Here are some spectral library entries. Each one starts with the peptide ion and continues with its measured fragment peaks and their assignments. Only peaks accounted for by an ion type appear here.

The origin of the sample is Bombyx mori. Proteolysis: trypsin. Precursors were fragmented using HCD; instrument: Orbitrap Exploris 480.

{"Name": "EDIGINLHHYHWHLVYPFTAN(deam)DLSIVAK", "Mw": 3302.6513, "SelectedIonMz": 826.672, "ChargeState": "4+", "mz": [227.067,245.078,245.129,317.220,328.166,340.147,346.179,358.163,415.184,430.302,517.337,630.428,642.325,745.454,761.402,817.887,818.396,860.474,874.433,883.439,883.936,892.464,923.968,924.465,931.515,932.972,1005.491,1014.508,1032.562,1179.611,1276.675], "intensity": [208,401,258,312,376,198,154,125,112,112,243,298,180,217,121,387,450,1000,316,362,440,172,263,340,645,504,336,464,452,138,145], "ann": ["b2-H2O","b2","internal PF","y3","internal PFT-H2O","b3-H2O","internal PFT","b3","b4","y4","y5","y6","b6","y7","y14-NH3++","b13-H2O++","b13-NH3++","y8","b8-H2O","b14++","b14++ 13C","b8","b15-H2O++","b15-NH3++","y9","b15++","b16-H2O++","b16++","y10","y11","y12"]}
Confidence: very strong, 99%

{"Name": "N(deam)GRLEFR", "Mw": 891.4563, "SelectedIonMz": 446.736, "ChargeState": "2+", "mz": [102.055,112.087,120.081,145.061,158.093,173.056,175.119,305.162,312.131,322.188,329.157,352.199,380.710,389.223,437.732,438.223,442.241,451.231,456.257,543.290,554.259,564.316,571.285,690.364,703.390,718.354,760.413], "intensity": [21,105,175,34,112,38,260,59,57,427,49,76,25,1000,38,323,23,110,99,70,47,193,230,38,34,55,60], "ann": ["imm E","imm R-NH3","imm F","a2","y1-NH3","b2","y1","y2-NH3","b3-NH3","y2","b3","y5-NH3++","y6-NH3++","y6++","precursor-H2O++","precursor-NH3++","b4","y3","internal GRLE","a5","b5-NH3","y4","b5","a6","y5-NH3","b6","y6-NH3"]}
Confidence: very strong, 98%

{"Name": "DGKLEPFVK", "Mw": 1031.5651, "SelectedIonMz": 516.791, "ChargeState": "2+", "mz": [120.081,129.103,130.087,147.113,246.182,283.141,301.152,344.199,393.254,396.226,414.237,430.767,459.280,490.304,543.279,601.336,619.348,640.334,732.431,787.401], "intensity": [453,1000,305,558,171,120,68,95,50,66,111,76,113,388,183,118,132,74,338,165], "ann": ["imm F","y1-H2O","y1-NH3","y1","y2","b3-H2O","b3","internal PFV","y3","b4-H2O","b4","y7++","y8++","y4","b5","y5-H2O","y5","b6","y6","b7"]}
Confidence: very strong, 99%